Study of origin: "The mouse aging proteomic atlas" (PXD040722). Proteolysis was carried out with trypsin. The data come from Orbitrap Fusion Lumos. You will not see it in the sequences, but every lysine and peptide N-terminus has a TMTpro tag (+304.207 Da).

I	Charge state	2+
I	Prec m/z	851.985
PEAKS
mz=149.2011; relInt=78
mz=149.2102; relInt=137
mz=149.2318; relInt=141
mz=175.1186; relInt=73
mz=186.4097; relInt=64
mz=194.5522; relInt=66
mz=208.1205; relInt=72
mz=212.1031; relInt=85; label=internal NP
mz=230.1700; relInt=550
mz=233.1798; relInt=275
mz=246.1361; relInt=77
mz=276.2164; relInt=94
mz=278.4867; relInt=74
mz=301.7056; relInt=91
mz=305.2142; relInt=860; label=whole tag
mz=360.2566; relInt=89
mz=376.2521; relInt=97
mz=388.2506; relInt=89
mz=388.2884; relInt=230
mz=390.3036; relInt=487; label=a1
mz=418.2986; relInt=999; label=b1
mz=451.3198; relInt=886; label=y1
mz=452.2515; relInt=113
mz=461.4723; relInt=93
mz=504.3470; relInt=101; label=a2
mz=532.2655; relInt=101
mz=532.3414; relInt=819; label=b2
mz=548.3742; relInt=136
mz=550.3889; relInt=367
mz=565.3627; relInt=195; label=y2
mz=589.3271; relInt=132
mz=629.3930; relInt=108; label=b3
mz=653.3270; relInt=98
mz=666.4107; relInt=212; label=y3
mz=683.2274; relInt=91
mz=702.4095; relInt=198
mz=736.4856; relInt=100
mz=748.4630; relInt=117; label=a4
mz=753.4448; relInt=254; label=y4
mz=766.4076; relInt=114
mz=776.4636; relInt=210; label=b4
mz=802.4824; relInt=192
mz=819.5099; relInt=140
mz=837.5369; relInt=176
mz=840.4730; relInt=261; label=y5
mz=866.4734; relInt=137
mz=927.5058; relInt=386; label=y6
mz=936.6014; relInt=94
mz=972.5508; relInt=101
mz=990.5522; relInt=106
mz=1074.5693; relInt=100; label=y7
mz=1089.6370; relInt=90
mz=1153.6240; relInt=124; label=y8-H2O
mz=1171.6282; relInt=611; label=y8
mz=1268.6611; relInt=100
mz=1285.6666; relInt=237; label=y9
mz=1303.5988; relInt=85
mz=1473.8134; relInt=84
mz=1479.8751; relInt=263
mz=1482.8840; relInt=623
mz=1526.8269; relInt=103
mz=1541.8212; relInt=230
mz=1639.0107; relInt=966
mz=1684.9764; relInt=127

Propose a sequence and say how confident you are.
INPFSSSTNK, 0.99

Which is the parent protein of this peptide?
Protein SDA1 homolog (Sdad1, Q80UZ2), residues 634 to 643.

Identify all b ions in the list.
b1, b2, b3 and b4.

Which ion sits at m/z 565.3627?
The ion y2 gives the peak at m/z 565.3627; it corresponds to the last 2 residues (NK), charge 1+.